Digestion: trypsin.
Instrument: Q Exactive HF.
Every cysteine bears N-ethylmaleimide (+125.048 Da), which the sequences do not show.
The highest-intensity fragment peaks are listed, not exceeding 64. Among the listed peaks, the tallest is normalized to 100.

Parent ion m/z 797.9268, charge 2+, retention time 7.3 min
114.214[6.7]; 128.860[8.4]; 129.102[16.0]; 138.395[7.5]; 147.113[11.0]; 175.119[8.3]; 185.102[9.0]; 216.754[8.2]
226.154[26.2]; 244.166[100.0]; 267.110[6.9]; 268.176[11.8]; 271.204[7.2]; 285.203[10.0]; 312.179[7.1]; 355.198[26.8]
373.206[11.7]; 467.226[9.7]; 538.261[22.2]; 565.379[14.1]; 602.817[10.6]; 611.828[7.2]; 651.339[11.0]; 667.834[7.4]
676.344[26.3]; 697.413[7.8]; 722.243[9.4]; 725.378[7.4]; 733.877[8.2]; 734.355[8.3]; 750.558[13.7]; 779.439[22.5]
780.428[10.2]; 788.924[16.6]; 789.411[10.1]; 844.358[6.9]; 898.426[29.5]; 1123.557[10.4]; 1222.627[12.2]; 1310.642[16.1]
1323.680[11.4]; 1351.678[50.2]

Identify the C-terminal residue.
K, that is, lysine.

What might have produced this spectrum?
1) KRPEEEEPKVEPK, probability 0.99

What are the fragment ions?
y1-H2O at 129.102; y1 at 147.113; y2-H2O at 226.154; y2 at 244.166; b2-NH3 at 268.176; b2 at 285.203; y3-H2O at 355.198; y3 at 373.206; b10-H2O 2+ at 602.817; b10 2+ at 611.828; b11-NH3 2+ at 667.834; b11 2+ at 676.344; y6 at 697.413; y12 2+ at 733.877; p-H2O 2+ at 788.924; p-NH3 2+ at 789.411; b7 at 898.426; b9 at 1123.557; b10 at 1222.627; y11 at 1310.642; a11 at 1323.680; b11 at 1351.678

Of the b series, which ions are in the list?
b2, b7, b9, b10 and b11.

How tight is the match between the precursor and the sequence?
We calculate m/z 797.9254, so the error is +1.8 ppm.